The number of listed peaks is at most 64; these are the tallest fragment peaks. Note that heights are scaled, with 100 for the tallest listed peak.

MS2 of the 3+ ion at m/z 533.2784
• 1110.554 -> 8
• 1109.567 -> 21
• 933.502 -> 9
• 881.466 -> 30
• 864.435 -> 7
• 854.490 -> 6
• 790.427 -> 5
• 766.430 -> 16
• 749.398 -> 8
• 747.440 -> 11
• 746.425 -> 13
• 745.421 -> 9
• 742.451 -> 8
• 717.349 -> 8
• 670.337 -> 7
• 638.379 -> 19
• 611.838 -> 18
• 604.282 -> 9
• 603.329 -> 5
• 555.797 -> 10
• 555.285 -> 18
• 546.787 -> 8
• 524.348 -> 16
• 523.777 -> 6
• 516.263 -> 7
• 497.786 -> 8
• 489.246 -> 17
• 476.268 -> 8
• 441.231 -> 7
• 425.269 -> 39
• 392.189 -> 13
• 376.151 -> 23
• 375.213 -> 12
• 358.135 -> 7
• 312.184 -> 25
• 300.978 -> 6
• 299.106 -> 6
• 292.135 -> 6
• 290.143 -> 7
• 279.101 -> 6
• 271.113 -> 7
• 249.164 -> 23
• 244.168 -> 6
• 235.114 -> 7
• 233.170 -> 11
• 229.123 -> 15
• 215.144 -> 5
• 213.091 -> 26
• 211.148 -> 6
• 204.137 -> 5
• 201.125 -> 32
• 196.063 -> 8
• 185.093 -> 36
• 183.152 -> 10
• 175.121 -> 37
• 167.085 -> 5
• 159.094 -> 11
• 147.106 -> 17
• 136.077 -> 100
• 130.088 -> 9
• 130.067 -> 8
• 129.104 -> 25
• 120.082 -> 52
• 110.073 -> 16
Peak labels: 175.12 y1, 312.18 y2, 425.27 y3, 638.38 y5, 766.43 y6, 881.47 y7, 441.23 y7++, 497.79 y8++, 1109.57 y9, 555.29 y9++, 611.84 y10++, 213.09 b2, 376.15 b3, 489.25 b4, 717.35 b6, 749.40 y6-NH3, 375.21 y6-NH3++, 864.44 y7-NH3, 546.79 y9-NH3++, 603.33 y10-NH3++, 358.14 b3-H2O, 185.09 a2, 110.07 Imm-H, 136.08 Imm-Y
First choice: DPYIDIDQNVLHR
Conf.: 99%
Bond coverage: 10 of 12
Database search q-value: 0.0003
Protein: CD109 antigen (CD109, Q6YHK3)
Protein positions: 1000-1012
Order not fixed by the main ion series: D1-P2, N9-V10

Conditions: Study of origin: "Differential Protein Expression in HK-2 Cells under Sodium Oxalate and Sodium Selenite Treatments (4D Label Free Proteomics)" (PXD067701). The sample under study is from Homo sapiens. Sample details: strain: HK-2; material: cells; treatment: sodium oxalate. Proteolysis: trypsin. Spectra were recorded on Q Exactive using HCD fragmentation.